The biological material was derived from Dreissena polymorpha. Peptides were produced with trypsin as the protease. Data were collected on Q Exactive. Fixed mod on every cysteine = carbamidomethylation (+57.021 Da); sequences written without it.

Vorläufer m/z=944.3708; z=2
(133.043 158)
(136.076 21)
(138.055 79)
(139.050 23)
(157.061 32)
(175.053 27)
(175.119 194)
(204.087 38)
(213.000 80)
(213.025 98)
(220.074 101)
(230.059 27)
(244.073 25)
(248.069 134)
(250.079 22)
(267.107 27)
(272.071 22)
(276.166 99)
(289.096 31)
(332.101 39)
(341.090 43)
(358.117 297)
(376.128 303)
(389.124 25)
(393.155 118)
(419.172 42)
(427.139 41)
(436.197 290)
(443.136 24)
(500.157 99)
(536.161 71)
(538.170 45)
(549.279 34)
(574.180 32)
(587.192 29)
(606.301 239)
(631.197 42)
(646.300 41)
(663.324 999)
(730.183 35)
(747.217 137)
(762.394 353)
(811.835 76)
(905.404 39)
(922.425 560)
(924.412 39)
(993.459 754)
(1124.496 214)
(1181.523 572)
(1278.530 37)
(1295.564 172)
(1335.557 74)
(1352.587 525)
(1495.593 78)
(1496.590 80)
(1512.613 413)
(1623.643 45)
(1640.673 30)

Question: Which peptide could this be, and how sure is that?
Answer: CSQCGNGMACVGGLCTR
Confidence: 99%

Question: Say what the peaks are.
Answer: 133.043: a1, 175.119: y1, 220.074: a2, 230.059: b2-H2O, 248.069: b2, 276.166: y2, 289.096: internal QC, 332.101: internal CGN, 358.117: b3-H2O, 376.128: b3, 389.124: internal CGNG, 419.172: y3-NH3, 436.197: y3, 536.161: b4, 549.279: y4, 606.301: y5, 646.300: y6-NH3, 663.324: y6, 747.217: b7-NH3, 762.394: y7, 811.835: y15-H2O++, 905.404: y8-NH3, 922.425: y8, 993.459: y9, 1124.496: y10, 1181.523: y11, 1278.530: y12-NH3, 1295.564: y12, 1335.557: y13-NH3, 1352.587: y13, 1495.593: y14-NH3, 1496.590: y14-NH3 isotope, 1512.613: y14, 1623.643: y15-NH3, 1640.673: y15

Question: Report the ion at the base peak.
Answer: Ion y6 is the peak at m/z 663.324: the last 6 residues (GGLCTR), charge 1+.

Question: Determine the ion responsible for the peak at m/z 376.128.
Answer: m/z 376.128 is identified as b3, representing the first 3 residues (CSQ), charge 1+.

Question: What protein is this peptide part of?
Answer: SCP domain-containing protein (DPMN_187403, A0A9D4DN97), residues 179 to 195.

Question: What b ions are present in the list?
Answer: b2, b3 and b4.